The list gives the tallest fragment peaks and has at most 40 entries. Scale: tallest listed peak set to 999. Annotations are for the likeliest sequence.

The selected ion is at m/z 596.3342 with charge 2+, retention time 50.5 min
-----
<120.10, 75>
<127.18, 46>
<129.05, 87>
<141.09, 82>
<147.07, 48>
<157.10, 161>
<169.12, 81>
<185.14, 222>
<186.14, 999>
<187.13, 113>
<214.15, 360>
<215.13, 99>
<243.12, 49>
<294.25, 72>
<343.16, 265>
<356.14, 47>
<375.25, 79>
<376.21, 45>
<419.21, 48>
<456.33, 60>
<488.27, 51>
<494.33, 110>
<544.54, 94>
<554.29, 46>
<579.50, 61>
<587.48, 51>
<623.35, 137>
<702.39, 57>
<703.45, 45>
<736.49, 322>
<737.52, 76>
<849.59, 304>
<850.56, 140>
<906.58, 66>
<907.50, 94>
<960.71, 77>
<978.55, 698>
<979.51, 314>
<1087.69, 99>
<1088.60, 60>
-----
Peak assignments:
147.07 y1 +K
294.25 y2 +F
494.33 y4 +SL
623.35 y5 +E
736.49 y6 +I
849.59 y7 +I
978.55 y8 +E
214.15 b2 +NV
343.16 b3 +E
456.33 b4 +I
129.05 y1-18
960.71 y8-18
186.14 a2
587.48 precursor-18^2
120.10 immonium F
737.52 y6 isotope
850.56 y7 isotope
979.51 y8 isotope
Proposed sequence: NVEIIESLFK (confident)
Formula: C55H90N12O17
Calculated monoisotopic mass: 1190.6547 Da
Precursor error: -0.7 ppm
Share of listed intensity explained: 71%
Backbone bonds with an ion: 7 of 9
From protein: Guanylate kinase (gmk, B8I2Z8)
Precursor neutral mass: 1190.654 Da
Stretches of unproven order: N1-V2, S7-L8

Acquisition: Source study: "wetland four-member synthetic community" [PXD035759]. The sample: organism: Ruminiclostridium cellulolyticum + Desulfovibrio vulgaris + Methanospirillum hungatei + Methanosaeta concilii; strain: H10 + Hildenborough + JF-1 + GP6; material: cells (quad-culture cell pellet); medium: modified VM medium with 10 g/L cellulose. Peptides were generated by digestion with trypsin. Peptides were fragmented with HCD and the spectra were recorded on LTQ Orbitrap Elite. Expect fragment mass errors of up to 0.5 m/z.